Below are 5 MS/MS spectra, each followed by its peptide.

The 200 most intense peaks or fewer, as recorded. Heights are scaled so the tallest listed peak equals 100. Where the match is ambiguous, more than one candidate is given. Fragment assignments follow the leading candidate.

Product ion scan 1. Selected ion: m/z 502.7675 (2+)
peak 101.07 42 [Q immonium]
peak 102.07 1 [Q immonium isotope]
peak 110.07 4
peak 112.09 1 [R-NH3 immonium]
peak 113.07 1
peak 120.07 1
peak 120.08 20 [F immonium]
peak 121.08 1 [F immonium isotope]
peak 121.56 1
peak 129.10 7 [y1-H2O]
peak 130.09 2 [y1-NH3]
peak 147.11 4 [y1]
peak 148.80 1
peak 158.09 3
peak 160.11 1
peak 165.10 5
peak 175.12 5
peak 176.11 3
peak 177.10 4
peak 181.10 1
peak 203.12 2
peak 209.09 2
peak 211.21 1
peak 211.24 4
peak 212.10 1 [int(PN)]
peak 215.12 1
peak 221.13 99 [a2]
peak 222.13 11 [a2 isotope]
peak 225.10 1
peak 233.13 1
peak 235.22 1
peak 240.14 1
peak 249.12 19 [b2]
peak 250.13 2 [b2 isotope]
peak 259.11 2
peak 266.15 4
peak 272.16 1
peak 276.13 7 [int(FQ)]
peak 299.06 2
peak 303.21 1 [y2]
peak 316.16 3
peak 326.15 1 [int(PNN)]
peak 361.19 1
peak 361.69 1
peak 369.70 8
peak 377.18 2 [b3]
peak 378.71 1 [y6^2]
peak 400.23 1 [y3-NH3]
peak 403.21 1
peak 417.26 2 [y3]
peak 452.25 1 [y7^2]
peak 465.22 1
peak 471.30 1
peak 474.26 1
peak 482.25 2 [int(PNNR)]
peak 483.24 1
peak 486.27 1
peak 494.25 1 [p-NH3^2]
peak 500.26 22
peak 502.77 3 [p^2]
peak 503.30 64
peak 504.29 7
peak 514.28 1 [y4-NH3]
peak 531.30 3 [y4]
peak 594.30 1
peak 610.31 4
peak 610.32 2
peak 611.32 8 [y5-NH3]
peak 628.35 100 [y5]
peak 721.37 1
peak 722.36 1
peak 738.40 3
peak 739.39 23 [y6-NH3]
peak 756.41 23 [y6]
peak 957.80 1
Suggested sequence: TFQPNNRK
P(correct): 99%
Error: +0.5 ppm | Explained intensity: 70% | Cleavages seen: 7 of 7 | Protein: Large ribosomal subunit protein bL34 (rpmH, P05647) | Species: Bacillus subtilis

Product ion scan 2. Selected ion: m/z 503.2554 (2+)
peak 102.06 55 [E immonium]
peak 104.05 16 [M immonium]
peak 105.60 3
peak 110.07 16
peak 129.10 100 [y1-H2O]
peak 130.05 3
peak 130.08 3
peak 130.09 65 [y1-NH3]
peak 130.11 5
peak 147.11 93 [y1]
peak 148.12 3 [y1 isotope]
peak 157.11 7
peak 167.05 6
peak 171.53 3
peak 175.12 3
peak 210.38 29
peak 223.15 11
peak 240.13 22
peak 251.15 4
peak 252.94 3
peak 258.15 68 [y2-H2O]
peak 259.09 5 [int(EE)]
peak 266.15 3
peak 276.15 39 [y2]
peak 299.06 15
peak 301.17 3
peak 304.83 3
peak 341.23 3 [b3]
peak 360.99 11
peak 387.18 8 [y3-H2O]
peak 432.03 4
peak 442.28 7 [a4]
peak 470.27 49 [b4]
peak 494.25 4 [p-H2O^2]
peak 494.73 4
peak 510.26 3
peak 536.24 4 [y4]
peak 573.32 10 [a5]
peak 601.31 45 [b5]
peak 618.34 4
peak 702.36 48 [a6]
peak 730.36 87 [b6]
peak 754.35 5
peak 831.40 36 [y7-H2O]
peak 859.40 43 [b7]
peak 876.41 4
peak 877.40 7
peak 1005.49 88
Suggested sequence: RLAEMEEK
P(correct): 98%
Error: +0.2 ppm | Explained intensity: 74% | Cleavages seen: 5 of 7 | Protein: Chromosome partition protein Smc (smc, P51834) | Species: Bacillus subtilis

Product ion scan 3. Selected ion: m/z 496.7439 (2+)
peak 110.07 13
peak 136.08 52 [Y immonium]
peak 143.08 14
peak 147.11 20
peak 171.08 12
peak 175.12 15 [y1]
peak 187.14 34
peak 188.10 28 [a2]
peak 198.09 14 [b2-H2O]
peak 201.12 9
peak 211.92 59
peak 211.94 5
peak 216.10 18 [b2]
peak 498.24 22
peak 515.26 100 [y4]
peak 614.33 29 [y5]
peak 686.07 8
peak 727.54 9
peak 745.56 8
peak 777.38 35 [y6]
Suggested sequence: NTYVPNER
P(correct): 99%
Error: +0.9 ppm | Explained intensity: 58% | Cleavages seen: 4 of 7 | Protein: Putative ATP-dependent DNA helicase YjcD (yjcD, O31626) | Species: Bacillus subtilis

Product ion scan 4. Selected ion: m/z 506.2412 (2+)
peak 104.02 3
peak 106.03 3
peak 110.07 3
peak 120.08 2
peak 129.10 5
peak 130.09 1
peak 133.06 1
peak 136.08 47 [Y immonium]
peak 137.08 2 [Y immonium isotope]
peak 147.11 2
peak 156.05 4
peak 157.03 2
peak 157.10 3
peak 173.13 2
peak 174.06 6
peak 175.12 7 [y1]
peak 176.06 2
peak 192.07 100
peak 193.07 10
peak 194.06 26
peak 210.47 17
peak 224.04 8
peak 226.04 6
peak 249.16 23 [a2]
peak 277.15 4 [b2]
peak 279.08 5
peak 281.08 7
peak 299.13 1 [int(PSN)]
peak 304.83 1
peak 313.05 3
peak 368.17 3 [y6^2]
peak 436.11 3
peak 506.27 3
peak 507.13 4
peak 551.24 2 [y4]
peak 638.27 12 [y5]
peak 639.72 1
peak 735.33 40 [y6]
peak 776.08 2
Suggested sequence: IYPSNMMR
P(correct): 95%
Error: +0.1 ppm | Explained intensity: 38% | Cleavages seen: 4 of 7 | Protein: tRNA hydroxylation protein P1 (trhP1, O32034) | Species: Bacillus subtilis

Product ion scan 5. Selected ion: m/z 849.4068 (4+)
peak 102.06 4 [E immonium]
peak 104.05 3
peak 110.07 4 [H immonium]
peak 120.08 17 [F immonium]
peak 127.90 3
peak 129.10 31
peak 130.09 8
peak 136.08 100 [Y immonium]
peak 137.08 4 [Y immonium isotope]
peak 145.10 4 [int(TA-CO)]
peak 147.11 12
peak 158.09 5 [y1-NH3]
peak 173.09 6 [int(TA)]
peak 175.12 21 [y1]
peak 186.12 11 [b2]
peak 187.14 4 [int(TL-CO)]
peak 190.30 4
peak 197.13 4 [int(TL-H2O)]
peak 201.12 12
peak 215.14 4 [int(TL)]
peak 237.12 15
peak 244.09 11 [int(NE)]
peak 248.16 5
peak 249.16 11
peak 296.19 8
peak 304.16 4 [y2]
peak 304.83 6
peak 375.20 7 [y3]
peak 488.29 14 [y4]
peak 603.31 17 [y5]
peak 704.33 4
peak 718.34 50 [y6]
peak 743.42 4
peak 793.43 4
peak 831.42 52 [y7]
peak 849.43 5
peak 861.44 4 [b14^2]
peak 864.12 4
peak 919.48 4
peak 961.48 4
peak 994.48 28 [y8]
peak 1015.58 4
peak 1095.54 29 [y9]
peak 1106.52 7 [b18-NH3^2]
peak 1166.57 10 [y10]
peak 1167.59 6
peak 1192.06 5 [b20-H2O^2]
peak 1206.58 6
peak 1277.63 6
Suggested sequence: GKDFFTLHEKFEELYNETATYIDDLAER
P(correct): 90%
Error: -1.8 ppm | Explained intensity: 71% | Cleavages seen: 12 of 27 | Protein: General stress protein 20U (dps, P80879) | Species: Bacillus subtilis

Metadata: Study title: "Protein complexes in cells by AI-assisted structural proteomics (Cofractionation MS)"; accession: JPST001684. The sample derives from Bacillus subtilis subsp. subtilis str. 168. Proteins were digested with trypsin. The measurements were made on Q Exactive.